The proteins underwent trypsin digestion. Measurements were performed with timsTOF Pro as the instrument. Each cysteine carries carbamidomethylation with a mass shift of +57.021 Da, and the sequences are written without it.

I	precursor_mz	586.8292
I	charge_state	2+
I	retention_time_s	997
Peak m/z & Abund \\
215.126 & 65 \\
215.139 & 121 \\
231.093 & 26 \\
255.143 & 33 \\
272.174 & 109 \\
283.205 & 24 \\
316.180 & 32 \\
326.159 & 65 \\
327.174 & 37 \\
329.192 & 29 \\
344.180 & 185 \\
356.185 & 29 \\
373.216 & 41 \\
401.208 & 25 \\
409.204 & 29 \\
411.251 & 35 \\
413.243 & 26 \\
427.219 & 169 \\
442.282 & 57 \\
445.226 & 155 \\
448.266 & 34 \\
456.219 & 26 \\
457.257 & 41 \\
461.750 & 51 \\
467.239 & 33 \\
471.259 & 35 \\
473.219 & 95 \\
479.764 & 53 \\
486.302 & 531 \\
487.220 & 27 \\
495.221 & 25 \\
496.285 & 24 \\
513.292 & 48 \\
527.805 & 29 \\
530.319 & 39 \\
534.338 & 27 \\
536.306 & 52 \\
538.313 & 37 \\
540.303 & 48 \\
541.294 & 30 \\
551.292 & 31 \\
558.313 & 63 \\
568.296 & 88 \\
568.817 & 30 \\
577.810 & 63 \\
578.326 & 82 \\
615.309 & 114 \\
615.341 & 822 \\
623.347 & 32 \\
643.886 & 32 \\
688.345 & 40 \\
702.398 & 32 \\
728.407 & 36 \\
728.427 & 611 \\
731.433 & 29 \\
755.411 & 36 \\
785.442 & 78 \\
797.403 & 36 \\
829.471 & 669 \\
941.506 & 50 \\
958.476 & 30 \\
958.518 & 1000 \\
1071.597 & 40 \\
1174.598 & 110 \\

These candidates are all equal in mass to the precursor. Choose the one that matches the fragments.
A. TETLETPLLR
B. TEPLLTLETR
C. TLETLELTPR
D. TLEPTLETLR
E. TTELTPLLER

(C)
Tally of matched b and y ions: 5 for A, 3 for B, 14 for C, 7 for D and 4 for E.

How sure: 0.99
Assigned peaks: [(272.174, "y2+"), (373.216, "y3+"), (486.302, "y4+"), (615.341, "y5+"), (728.427, "y6+"), (829.471, "y7+"), (958.518, "y8+"), (479.764, "y8++"), (1071.597, "y9+"), (536.306, "y9++"), (215.139, "b2+"), (344.180, "b3+"), (445.226, "b4+"), (558.313, "b5+"), (255.143, "y2-NH3+"), (941.506, "y8-NH3+"), (471.259, "y8-NH3++"), (427.219, "b4-H2O+"), (540.303, "b5-H2O+"), (530.319, "a5+"), (578.326, "p-NH3++"), (473.219, "int. ETLE")]